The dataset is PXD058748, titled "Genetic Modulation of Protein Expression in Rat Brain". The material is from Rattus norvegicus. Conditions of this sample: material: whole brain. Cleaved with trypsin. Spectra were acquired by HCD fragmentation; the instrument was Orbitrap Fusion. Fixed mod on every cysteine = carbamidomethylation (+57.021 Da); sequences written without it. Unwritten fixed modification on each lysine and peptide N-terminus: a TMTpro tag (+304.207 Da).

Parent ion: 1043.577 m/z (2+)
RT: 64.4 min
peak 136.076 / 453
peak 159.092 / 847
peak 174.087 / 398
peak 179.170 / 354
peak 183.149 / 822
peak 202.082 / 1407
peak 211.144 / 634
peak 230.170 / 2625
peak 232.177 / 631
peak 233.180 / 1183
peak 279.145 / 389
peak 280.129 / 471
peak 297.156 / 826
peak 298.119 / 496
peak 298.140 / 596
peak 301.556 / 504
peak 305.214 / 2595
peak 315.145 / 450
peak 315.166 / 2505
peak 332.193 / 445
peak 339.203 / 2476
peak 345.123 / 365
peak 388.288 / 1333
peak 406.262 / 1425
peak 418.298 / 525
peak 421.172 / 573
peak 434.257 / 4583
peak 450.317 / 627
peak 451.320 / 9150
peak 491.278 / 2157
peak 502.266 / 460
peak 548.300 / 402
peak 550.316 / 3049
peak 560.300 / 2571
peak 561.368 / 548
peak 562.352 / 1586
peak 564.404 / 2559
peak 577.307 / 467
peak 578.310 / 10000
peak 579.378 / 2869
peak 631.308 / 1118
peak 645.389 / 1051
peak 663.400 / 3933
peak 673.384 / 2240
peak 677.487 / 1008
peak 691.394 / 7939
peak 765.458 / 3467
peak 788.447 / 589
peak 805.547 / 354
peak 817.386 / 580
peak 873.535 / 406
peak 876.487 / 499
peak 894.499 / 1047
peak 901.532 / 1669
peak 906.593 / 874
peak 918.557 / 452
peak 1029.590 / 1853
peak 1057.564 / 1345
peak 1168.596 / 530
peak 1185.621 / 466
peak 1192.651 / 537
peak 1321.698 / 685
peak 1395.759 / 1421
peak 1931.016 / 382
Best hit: EGSLPLQYEWQK - 0.99
Chemical formula: C84[13C]14H150N18[15N]4O27 | Monoisotopic mass: 2085.1392 Da | Share of listed intensity explained: 77% | Bond coverage: 11 of 11 | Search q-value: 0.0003 | Protein: Coxsackievirus and adenovirus receptor homolog (Cxadr, Q9R066) | Residues: 166-177 | Precursor neutral mass: 2085.139 Da | Residues the ladder does not order: none
Assigned peaks:
mz,ion
451.320,y1+
579.378,y2+
765.458,y3+
894.499,y4+
1057.564,y5+
1185.621,y6+
1395.759,y8+
434.257,b1+
491.278,b2+
578.310,b3+
691.394,b4+
788.447,b5+
901.532,b6+
1029.590,b7+
1192.651,b8+
1321.698,b9+
561.368,y2-H2O+
562.352,y2-NH3+
876.487,y4-H2O+
1168.596,y6-NH3+
560.300,b3-H2O+
673.384,b4-H2O+
406.262,a1+
550.316,a3+
663.400,a4+
873.535,a6+
183.149,internal-LP-CO
211.144,internal-LP
315.145,internal-WQ
339.203,internal-PLQ
421.172,internal-QYE
502.266,internal-PLQY
631.308,internal-PLQYE
817.386,internal-PLQYEW
136.076,Y immonium
159.092,W immonium
305.214,whole tag